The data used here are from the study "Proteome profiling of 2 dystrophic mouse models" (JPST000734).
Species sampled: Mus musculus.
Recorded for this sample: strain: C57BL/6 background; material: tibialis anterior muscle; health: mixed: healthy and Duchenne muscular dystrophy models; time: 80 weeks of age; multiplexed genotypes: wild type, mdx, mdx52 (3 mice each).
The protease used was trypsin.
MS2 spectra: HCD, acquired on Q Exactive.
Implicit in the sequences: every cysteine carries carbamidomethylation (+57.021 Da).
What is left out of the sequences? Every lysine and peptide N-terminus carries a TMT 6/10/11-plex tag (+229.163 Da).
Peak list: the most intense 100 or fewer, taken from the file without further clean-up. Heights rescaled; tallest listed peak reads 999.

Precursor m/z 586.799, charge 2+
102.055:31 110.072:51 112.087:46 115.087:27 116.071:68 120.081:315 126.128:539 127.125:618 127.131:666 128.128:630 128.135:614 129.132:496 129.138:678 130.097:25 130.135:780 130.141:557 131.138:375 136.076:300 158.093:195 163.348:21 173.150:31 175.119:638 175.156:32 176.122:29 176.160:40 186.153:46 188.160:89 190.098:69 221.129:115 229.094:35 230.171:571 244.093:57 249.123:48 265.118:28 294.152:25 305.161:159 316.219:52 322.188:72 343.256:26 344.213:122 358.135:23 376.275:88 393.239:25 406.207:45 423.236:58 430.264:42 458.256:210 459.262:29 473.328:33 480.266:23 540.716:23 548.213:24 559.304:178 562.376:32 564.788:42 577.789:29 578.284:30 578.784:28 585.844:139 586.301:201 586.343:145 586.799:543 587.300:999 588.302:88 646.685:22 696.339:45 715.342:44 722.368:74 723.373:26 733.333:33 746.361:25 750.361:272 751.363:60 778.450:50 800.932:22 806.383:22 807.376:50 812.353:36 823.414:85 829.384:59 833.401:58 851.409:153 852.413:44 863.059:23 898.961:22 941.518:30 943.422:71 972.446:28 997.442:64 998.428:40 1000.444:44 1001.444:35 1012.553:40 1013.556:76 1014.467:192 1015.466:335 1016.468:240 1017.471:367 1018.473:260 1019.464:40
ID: NNEYTFR
Match confidence: near certain, 99%
Calculated monoisotopic mass: 1171.5825 Da
Matched intensity: 70%
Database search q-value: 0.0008
Protein: Titin (Ttn, A2ASS6)
Residues: 30996-31002
Precursor neutral mass: 1171.583 Da
Peaks accounted for: tag reporter 130.135, tag reporter 129.138, tag reporter 127.131, y1 175.119, tag reporter 128.128, tag reporter 127.125, tag reporter 128.135, whole tag 230.171, tag reporter 130.141, precursor++ 586.799, tag reporter 126.128, tag reporter 129.132, tag reporter 131.138, imm F 120.081, imm Y 136.076, b4 750.361, b2 458.256, y1-NH3 158.093, a3 559.304, y2-NH3 305.161, b5 851.409, b1 344.213, int TF-CO 221.129, a5 823.414, a4 722.368, y2 322.188, b4 isotope 751.363, y6 829.384, b5-H2O 833.401, y3 423.236, int NE 244.093, a1 316.219, int TF 249.123, imm R-NH3 112.087, y3-NH3 406.207, b5 isotope 852.413, y5 715.342, a2 430.264, y6-NH3 812.353, b4-NH3 733.333, imm E 102.055, precursor-NH3++ 578.284, y1 isotope 176.122, precursor-H2O++ 577.789, b2 isotope 459.262, int YT 265.118, precursor-NH3++ isotope 578.784, a4 isotope 723.373